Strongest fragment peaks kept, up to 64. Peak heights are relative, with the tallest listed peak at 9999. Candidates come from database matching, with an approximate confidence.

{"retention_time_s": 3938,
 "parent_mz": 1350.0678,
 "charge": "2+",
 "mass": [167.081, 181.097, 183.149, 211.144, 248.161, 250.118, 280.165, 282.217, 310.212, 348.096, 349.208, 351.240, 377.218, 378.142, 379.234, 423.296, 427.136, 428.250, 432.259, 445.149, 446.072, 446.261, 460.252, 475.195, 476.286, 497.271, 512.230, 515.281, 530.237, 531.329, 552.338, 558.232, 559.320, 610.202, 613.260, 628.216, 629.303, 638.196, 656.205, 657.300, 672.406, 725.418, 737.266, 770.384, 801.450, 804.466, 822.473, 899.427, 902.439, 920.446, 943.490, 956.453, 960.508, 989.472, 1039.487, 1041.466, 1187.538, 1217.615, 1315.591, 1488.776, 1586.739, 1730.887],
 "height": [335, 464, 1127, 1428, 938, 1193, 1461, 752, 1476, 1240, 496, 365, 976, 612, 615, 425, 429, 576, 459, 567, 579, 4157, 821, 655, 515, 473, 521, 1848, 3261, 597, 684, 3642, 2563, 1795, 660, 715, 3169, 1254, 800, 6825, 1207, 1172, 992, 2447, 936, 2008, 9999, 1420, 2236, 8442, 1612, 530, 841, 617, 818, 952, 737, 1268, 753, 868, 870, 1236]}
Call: T[+79.9663]PS[+79.9663]PLVLEGTIEQSS[+79.9663]PPLS[+79.9663]PTTK, good
Modifications: phosphorylation on T1, phosphorylation on S3, phosphorylation on S15 and phosphorylation on S19
Fragment assignments: b2-H3PO4 = 181.097, internal PL-CO = 183.149, internal PL = 211.144, y2 = 248.161, internal PLV = 310.212, b3-H3PO4 = 348.096, y3 = 349.208, internal S[+79.9663]PL = 378.142, internal PLVL = 423.296, y4-H2O = 428.250, b4-H3PO4 = 445.149, b3 = 446.072, y4 = 446.261, internal PS[+79.9663]PL = 475.195, y5-H3PO4 = 515.281, internal PLVLE = 552.338, b5-H3PO4 = 558.232, y5 = 613.260, a5 = 628.216, b5-H2O = 638.196, b5 = 656.205, b6-H3PO4 = 657.300, y7-H3PO4 = 725.418, b6-H2O = 737.266, b7-H3PO4 = 770.384, y8-H3PO4 = 822.473, b8-H3PO4 = 899.427, y8-H2O = 902.439, y8 = 920.446, b9-H3PO4 = 956.453, y9-H3PO4 = 989.472

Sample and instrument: Taxonomy: Homo sapiens. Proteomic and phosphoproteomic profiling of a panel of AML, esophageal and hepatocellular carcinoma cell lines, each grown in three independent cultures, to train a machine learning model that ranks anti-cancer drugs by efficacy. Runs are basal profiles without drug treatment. Sample details: material: cancer cell line. The protein sample was treated with trypsin for digestion. Instrument: Q Exactive Plus.